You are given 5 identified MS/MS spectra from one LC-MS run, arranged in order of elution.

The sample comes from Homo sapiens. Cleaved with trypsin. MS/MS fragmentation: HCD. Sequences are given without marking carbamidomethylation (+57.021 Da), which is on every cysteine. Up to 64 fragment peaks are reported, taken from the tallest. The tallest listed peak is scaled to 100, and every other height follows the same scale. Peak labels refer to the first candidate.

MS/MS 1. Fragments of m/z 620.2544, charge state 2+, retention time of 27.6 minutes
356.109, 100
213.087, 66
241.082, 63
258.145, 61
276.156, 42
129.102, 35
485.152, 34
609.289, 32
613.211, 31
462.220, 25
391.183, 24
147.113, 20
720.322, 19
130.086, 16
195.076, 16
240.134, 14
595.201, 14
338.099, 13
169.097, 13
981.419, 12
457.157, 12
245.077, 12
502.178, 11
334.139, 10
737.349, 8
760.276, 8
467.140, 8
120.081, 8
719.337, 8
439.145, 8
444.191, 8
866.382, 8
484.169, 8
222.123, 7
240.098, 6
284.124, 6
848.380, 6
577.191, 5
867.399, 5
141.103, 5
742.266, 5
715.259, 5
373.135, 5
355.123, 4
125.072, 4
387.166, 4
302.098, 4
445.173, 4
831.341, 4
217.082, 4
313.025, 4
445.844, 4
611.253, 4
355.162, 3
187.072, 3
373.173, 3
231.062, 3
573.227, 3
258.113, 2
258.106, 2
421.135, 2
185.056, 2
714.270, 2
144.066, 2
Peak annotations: 147.113 y1 +K, 276.156 y2 +E, 391.183 y3 +D, 462.220 y4 +A, 609.289 y5 +F, 737.349 y6 +Q, 866.382 y7 +E, 981.419 y8 +D, 144.066 b1 +[+42.0106]-T, 129.102 y1-H2O, 130.086 y1-NH3, 258.145 y2-H2O, 373.173 y3-H2O, 719.337 y6-H2O, 720.322 y6-NH3, 848.380 y7-H2O, 241.082 b2-H2O, 356.109 b3-H2O, 485.152 b4-H2O, 613.211 b5-H2O, 760.276 b6-H2O, 611.253 parent-H2O++, 187.072 internal-AD, 217.082 internal-DE-CO, 231.062 internal-DD, 240.098 internal-EQ-H2O, 245.077 internal-DE, 258.106 internal-EQ, 334.139 internal-FAD, 355.123 internal-DEQ-H2O, 373.135 internal-DEQ, 120.081 F immonium
Sequence: [+42.0106]-TDDEQFADEK
Confidence in the match: 99%

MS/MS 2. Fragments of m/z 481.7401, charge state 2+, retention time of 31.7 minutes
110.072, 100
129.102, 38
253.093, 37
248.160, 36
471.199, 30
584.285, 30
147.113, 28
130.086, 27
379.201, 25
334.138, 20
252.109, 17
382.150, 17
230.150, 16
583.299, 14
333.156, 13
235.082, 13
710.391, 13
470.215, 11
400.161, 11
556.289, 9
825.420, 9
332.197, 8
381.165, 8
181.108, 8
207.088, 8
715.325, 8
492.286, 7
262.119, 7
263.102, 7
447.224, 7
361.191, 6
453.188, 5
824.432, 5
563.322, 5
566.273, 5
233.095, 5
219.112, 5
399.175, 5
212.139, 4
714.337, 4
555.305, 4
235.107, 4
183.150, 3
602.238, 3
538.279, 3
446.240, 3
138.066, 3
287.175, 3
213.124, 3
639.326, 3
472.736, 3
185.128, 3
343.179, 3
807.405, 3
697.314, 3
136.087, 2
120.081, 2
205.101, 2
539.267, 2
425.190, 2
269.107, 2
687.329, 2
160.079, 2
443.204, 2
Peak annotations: 147.113 y1 +K, 248.160 y2 +T, 379.201 y3 +M, 492.286 y4 +I, 563.322 y5 +A, 710.391 y6 +F, 825.420 y7 +N[+0.9840], 253.093 b2 +HN[+0.9840], 400.161 b3 +F, 471.199 b4 +A, 584.285 b5 +I, 715.325 b6 +M, 129.102 y1-H2O, 130.086 y1-NH3, 230.150 y2-H2O, 361.191 y3-H2O, 807.405 y7-H2O, 235.082 b2-H2O, 382.150 b3-H2O, 453.188 b4-H2O, 566.273 b5-H2O, 697.314 b6-H2O, 443.204 a4, 556.289 a5, 687.329 a6, 472.736 parent-H2O++, 185.128 internal-AI, 205.101 internal-MT-CO, 219.112 internal-FA, 233.095 internal-MT, 235.107 internal-N[+0.9840]F-CO, 263.102 internal-N[+0.9840]F, 332.197 internal-FAI, 334.138 internal-N[+0.9840]FA, 447.224 internal-N[+0.9840]FAI, 110.072 H immonium, 120.081 F immonium
Sequence: HN[+0.9840]FAIMTK
Confidence in the match: 99%

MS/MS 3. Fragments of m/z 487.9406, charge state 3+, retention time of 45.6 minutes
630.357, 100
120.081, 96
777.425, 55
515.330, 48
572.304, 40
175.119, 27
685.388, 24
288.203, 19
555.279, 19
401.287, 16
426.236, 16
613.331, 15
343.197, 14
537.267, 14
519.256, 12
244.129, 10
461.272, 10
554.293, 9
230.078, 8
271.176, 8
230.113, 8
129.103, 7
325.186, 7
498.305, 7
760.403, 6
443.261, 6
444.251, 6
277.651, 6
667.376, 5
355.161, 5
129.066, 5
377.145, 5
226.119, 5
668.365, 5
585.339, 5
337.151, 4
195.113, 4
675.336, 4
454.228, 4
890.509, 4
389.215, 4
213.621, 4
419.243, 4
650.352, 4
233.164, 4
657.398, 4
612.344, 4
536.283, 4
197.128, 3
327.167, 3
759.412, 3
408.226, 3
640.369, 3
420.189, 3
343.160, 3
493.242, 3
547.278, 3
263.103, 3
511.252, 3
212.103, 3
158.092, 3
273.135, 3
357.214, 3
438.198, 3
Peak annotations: 175.119 y1 +R, 288.203 y2 +L, 401.287 y3 +I, 515.330 y4 +N, 630.357 y5 +N[+0.9840], 777.425 y6 +F, 389.215 y6++, 890.509 y7 +I, 244.129 b2 +KD, 343.197 b3 +V, 572.304 b5 +TQ, 685.388 b6 +I, 158.092 y1-NH3, 271.176 y2-NH3, 498.305 y4-NH3, 613.331 y5-NH3, 760.403 y6-NH3, 226.119 b2-H2O, 325.186 b3-H2O, 426.236 b4-H2O, 213.621 b4-H2O++, 554.293 b5-H2O, 555.279 b5-NH3, 277.651 b5-H2O++, 667.376 b6-H2O, 668.365 b6-NH3, 657.398 a6, 212.103 internal-TQ-H2O, 230.078 internal-N[+0.9840]N, 230.113 internal-TQ, 263.103 internal-FN[+0.9840], 343.160 internal-N[+0.9840]NI, 377.145 internal-FN[+0.9840]N, 120.081 F immonium
Sequence: KDVTQIFN[+0.9840]NILR
Confidence in the match: 99%

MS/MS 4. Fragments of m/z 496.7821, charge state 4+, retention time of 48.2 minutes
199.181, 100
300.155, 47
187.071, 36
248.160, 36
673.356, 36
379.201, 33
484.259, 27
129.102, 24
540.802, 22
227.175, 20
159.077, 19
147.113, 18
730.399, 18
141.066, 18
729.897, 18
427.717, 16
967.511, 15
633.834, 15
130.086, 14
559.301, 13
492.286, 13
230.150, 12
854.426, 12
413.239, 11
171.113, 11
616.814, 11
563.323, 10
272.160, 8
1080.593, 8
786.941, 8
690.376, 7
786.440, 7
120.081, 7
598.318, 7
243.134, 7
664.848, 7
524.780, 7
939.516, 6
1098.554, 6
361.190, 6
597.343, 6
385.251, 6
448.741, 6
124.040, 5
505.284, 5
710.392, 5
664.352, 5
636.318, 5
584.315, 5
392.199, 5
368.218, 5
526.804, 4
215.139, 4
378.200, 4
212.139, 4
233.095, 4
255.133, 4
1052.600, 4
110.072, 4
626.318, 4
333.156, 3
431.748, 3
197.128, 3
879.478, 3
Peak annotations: 147.113 y1 +K, 248.160 y2 +T, 379.201 y3 +M, 492.286 y4 +I, 563.323 y5 +A, 710.392 y6 +F, 559.301 y9++ +RHN, 616.814 y10++ +D, 673.356 y11++ +L, 729.897 y12++ +I, 786.440 y13++ +L, 879.478 y15++ +GE, 227.175 b2 +LL, 413.239 b4 +GE, 129.102 y1-H2O, 130.086 y1-NH3, 230.150 y2-H2O, 361.190 y3-H2O, 664.352 y11-H2O++, 664.848 y11-NH3++, 199.181 a2, 159.077 internal-GE-CO, 171.113 internal-LG, 187.071 internal-GE, 215.139 internal-EL-CO, 233.095 internal-MT, 243.134 internal-EL, 300.155 internal-LGE, 333.156 internal-NFA, 110.072 H immonium, 120.081 F immonium, 730.399 y12++ iso1, 786.941 y13++ iso1
Sequence: LLGELILDRHNFAIMTK
Confidence in the match: 99%

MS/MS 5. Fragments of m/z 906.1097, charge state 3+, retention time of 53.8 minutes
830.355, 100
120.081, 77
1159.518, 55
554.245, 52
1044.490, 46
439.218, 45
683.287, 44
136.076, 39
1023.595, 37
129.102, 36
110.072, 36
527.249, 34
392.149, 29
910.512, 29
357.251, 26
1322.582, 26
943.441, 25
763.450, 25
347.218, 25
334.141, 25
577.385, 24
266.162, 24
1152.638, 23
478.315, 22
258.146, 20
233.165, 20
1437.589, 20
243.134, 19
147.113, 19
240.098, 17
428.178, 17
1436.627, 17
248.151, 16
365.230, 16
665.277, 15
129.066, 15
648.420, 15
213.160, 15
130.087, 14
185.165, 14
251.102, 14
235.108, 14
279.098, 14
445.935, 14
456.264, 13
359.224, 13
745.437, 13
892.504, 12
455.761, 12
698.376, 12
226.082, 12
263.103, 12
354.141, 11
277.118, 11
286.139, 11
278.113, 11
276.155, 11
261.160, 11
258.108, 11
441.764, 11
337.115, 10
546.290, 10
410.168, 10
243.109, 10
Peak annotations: 147.113 y1 +K, 276.155 y2 +E, 439.218 y3 +Y, 554.245 y4 +D, 683.287 y5 +E, 830.355 y6 +F, 943.441 y7 +I, 1044.490 y8 +T, 1159.518 y9 +D, 1322.582 y10 +Y, 1436.627 y11 +N, 266.162 b2 +HK, 365.230 b3 +V, 478.315 b4 +L, 577.385 b5 +V, 648.420 b6 +A, 763.450 b7 +D, 910.512 b8 +F, 455.761 b8++, 1023.595 b9 +L, 1152.638 b10 +E, 129.102 y1-H2O, 130.087 y1-NH3, 258.146 y2-H2O, 665.277 y5-H2O, 248.151 b2-H2O, 347.218 b3-H2O, 745.437 b7-H2O, 892.504 b8-H2O, 185.165 internal-VL-CO, 213.160 internal-VL, 233.165 internal-FL-CO, 235.108 internal-DF-CO, 240.098 internal-EQ-H2O, 243.109 internal-QN, 243.134 internal-LE, 251.102 internal-YD-CO, 258.108 internal-EQ, 261.160 internal-FL, 263.103 internal-DF, 277.118 internal-FE, 278.113 internal-NY, 279.098 internal-YD, 286.139 internal-VAD, 334.141 internal-ADF, 110.072 H immonium, 120.081 F immonium, 136.076 Y immonium, 456.264 b8++ iso1
Sequence: HKVLVADFLEQNYDTIFEDYEK
Confidence in the match: 99%